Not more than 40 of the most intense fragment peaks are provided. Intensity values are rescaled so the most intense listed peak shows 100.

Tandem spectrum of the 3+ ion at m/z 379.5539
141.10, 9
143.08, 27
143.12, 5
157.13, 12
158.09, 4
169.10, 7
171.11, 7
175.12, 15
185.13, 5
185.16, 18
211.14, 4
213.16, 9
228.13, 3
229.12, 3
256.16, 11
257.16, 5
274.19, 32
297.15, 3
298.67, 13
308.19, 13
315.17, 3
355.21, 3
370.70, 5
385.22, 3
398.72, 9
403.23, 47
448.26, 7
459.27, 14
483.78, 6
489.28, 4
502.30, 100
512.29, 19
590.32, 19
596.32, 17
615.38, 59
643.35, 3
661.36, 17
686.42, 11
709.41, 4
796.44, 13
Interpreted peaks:
| m/z | ion |
|---|---|
| 175.12 | y1 |
| 459.27 | y4 |
| 596.32 | y5 |
| 298.67 | y5(2+) |
| 709.41 | y6 |
| 355.21 | y6(2+) |
| 796.44 | y7 |
| 398.72 | y7(2+) |
| 448.26 | y8(2+) |
| 483.78 | y9(2+) |
| 512.29 | y10(2+) |
| 171.11 | b2 |
| 158.09 | y1-NH3 |
| 385.22 | y3-NH3 |
| 143.12 | a2 |
| 228.13 | int. GAV |
| 315.17 | int. GAVS |
Best match: LGAVSIHGVQR, probability 0.95
Modified residues: none | Mass error: -5.6 ppm | Explained intensity: 26% | Bonds covered: 8 of 10 | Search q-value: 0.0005 | Source protein: Mannosyl-3-phosphoglycerate synthase (mngA, A0A060HDM7) | Position in protein: 12-22 | Protein's organism: Nitrososphaera viennensis | Residues the ladder does not order: G8-Q10

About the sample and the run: Sample source (organism): Nitrososphaera viennensis EN76. Conditions of this sample: strain: EN76; material: membrane protein complex (ammonia monooxygenase band); treatment: DSSO cross-linking; medium: freshwater medium with ammonium chloride and pyruvate, continuous culture; extract: DDM membrane extract, BN-PAGE band 7. Proteins were proteolysed with trypsin. Instrument and fragmentation method: Q Exactive HF, HCD.